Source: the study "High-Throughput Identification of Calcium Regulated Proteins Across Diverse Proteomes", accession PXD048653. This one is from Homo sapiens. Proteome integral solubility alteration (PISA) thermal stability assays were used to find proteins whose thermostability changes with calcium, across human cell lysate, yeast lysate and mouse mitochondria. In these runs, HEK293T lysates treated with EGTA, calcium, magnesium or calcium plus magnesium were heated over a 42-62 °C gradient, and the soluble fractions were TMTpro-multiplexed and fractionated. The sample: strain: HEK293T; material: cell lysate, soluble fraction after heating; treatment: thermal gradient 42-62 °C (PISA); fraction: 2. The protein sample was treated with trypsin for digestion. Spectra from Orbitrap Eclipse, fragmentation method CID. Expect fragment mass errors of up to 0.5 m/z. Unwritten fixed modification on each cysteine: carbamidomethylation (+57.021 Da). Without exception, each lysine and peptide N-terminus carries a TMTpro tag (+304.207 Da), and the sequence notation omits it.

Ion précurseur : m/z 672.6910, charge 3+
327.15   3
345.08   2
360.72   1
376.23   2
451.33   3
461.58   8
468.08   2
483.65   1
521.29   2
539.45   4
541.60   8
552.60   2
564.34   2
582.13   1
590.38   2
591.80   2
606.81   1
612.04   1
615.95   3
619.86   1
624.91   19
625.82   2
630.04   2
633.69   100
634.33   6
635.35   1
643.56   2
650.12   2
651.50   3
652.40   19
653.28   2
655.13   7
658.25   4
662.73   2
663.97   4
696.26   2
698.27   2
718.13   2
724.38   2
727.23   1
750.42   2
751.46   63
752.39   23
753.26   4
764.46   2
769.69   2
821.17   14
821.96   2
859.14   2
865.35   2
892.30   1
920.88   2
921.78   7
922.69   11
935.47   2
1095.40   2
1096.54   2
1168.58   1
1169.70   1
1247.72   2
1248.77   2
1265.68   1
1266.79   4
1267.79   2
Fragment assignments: 461.58 (y7++), 521.29 (b2), 539.45 (b7-H2O++), 541.60 (y8++), 564.34 (y4), 633.69 (y10++), 634.33 (b3-H2O), 635.35 (b3-H2O M+1), 652.40 (b3), 653.28 (b3 M+1), 718.13 (b10-H2O++), 751.46 (b4), 752.39 (b4 M+1), 1095.40 (b7), 1096.54 (b7 M+1), 1248.77 (y10-NH3)
Peptide call: SEMVPSCPFIYIIR
Match probability: 0.99
Modified residues: only the fixed ones
Chemical formula: C86[13C]7H147N19[15N]2O24S2
Monoisotopic mass: 2015.0545 Da
Precursor error: -1.6 ppm
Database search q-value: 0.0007
Taxon: Homo sapiens
Residues whose order the peaks leave open: S1-E2, P5-S6, P8-I10, Y11-R14